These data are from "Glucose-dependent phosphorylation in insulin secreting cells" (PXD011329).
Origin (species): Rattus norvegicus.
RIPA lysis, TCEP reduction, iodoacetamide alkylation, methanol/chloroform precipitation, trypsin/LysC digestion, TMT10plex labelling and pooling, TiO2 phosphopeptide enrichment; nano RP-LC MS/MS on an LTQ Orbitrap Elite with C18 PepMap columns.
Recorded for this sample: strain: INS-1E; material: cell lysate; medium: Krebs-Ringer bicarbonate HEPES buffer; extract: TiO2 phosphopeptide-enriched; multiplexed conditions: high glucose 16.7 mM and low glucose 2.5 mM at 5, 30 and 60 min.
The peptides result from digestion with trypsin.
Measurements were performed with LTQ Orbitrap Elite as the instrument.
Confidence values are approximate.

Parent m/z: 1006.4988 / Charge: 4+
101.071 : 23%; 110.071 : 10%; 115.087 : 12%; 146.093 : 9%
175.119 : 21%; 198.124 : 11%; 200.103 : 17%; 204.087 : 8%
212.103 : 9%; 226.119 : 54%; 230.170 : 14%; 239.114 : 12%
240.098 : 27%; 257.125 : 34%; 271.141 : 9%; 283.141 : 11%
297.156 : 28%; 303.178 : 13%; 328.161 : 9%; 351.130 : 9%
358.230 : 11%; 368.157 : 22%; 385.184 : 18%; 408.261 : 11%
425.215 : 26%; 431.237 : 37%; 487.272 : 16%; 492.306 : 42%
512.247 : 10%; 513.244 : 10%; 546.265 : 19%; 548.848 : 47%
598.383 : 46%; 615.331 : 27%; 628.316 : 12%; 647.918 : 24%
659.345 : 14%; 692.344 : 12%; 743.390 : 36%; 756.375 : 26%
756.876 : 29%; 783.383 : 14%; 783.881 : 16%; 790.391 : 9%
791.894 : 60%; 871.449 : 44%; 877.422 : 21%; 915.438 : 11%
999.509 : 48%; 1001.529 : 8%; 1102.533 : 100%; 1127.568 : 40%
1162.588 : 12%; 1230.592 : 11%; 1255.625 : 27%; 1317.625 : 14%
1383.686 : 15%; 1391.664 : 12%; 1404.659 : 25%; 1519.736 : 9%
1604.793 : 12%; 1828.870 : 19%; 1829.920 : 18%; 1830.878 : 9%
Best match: [TMT6plex]-QEQQQQQQQQAAAVAAASAPQAQSSQPQSMLDQQR [0.99]
Share of listed intensity explained: 60%
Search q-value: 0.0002
Organism: Rattus norvegicus
Observed mass: 4021.966 Da
Ion assignments: [(101.071, "Imm-Q"), (175.119, "y1"), (198.124, "int. PQ-CO"), (200.103, "int. QA"), (226.119, "int. PQ"), (230.170, "intact tag"), (257.125, "int. QQ"), (271.141, "int. QAA"), (297.156, "int. APQ"), (303.178, "y2"), (328.161, "int. QQA"), (358.230, "b1"), (385.184, "int. QQQ"), (425.215, "int. PQAQ"), (431.237, "y3"), (487.272, "b2"), (512.247, "int. PQAQS"), (513.244, "int. QQQQ"), (546.265, "y4"), (615.331, "b3"), (659.345, "y5"), (743.390, "b4"), (790.391, "y6"), (871.449, "b5"), (877.422, "y7"), (999.509, "b6"), (1102.533, "y9"), (1127.568, "b7"), (1230.592, "y10"), (1255.625, "b8"), (1317.625, "y11"), (1383.686, "b9"), (1404.659, "y12"), (1828.870, "y16")]